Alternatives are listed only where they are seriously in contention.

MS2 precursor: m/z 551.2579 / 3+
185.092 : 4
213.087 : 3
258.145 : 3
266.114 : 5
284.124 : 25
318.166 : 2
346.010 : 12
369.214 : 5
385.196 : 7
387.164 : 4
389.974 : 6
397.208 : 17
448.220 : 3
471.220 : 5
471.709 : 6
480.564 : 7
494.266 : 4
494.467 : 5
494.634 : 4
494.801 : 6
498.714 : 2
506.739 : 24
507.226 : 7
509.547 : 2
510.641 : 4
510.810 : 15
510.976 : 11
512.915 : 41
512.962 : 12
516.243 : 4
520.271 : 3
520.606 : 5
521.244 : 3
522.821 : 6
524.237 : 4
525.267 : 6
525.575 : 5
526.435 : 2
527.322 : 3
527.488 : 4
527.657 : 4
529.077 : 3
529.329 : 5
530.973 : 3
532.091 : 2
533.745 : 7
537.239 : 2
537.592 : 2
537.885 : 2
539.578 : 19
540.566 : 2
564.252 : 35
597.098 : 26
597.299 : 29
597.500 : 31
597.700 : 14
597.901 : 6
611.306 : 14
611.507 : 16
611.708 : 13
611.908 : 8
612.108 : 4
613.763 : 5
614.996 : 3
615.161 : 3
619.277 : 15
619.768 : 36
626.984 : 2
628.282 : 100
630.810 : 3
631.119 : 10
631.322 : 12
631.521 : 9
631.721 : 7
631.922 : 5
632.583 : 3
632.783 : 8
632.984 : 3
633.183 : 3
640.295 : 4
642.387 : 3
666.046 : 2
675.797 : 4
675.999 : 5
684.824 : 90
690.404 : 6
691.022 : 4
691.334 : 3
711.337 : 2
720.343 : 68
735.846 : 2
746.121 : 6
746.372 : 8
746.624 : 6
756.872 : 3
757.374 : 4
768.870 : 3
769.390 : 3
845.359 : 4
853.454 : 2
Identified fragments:
m/z 769.390: y6
m/z 385.196: y6++
m/z 471.220: y8++ +GD
m/z 506.739: y9++ +A
m/z 564.252: y10++ +D
m/z 628.282: y11++ +Q
m/z 684.824: y12++ +L
m/z 720.343: y13++ +A
m/z 480.564: y13+++
m/z 768.870: y14++ +P
m/z 512.915: y14+++
m/z 213.087: b2 +DP
m/z 284.124: b3 +A
m/z 397.208: b4 +L
m/z 525.267: b5 +Q
m/z 640.295: b6 +D
m/z 711.337: b7 +A
m/z 735.846: b14++
m/z 619.277: y11-H2O++
m/z 619.768: y11-NH3++
m/z 266.114: b3-H2O
m/z 185.092: a2
m/z 369.214: a4
m/z 258.145: KE internal
Candidates:
* DPALQDAGDSSRKEY (99%)
PTMs: none; Theoretical neutral mass: 1650.7485 Da; Precursor mass error: +2.0 ppm; Bonds covered: 9 of 14; Protein: Glycophorin-C (GYPC, P04921); Residues: 112-126; Taxon: Homo sapiens

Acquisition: Origin (species): Homo sapiens. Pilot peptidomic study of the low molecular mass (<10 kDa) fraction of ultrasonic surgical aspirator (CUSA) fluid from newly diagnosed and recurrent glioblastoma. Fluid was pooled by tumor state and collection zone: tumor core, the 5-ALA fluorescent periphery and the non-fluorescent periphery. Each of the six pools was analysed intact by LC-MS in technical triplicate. CUSA fluid centrifuged and pooled; 50 µg protein diluted in 0.1% formic acid and filtered through a 10 kDa FASP device; filtrate lyophilized and analysed undigested by nanoLC C18, Orbitrap Elite positive ESI, top-20 CID DDA. Experimental condition: material: CUSA fluid from tumor core; clinical group: newly diagnosed glioblastoma; extract: <10 kDa filtrate, intact peptides (FASP); pooling: pooled across patients. Sample preparation did not include digestion with a protease. Note that the instrument was LTQ Orbitrap Elite.